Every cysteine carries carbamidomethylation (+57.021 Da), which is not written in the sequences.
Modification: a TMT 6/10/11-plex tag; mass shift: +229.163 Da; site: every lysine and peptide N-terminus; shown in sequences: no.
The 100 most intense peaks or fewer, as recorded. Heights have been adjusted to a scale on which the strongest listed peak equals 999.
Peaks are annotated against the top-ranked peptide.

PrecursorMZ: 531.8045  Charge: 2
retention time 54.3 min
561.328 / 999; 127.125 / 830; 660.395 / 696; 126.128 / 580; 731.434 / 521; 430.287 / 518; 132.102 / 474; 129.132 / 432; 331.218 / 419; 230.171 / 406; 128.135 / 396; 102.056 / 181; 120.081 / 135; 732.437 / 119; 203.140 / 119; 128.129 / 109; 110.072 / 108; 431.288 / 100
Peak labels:
m/z 132.102: y1 +L
m/z 203.140: y2 +A
m/z 331.218: b1 +T
m/z 430.287: b2 +V
m/z 561.328: b3 +M
m/z 660.395: b4 +V
m/z 731.434: b5 +A
m/z 102.056: immonium E
m/z 230.171: whole tag
m/z 126.128: tag reporter
m/z 127.125: tag reporter
m/z 128.129: tag reporter
m/z 128.135: tag reporter
m/z 129.132: tag reporter
m/z 431.288: b2 isotope
m/z 732.437: b5 isotope
Assignment: TVMVAEAL 99%
Mods: only the fixed ones; Chemical formula: C44[13C]4H84N9[15N]O14S; Monoisotopic mass: 1061.5994 Da; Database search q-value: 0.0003; Protein match: Succinate--CoA ligase [GDP-forming] subunit beta, mitochondrial (suclg2, F1R7X5); Order taken from the database: none

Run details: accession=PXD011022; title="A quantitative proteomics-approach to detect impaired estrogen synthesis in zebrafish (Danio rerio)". Sampled organism(s): Danio rerio. Tissue homogenized in urea/thiourea/CHAPS/TEAB; TCEP reduction, iodoacetamide alkylation, overnight trypsin digestion; TMT-6plex labelling and pooling; nanoLC gradient 5–95% acetonitrile, data-dependent acquisition on Q Exactive. Proteolysis was carried out with trypsin. Spectra were acquired on Q Exactive.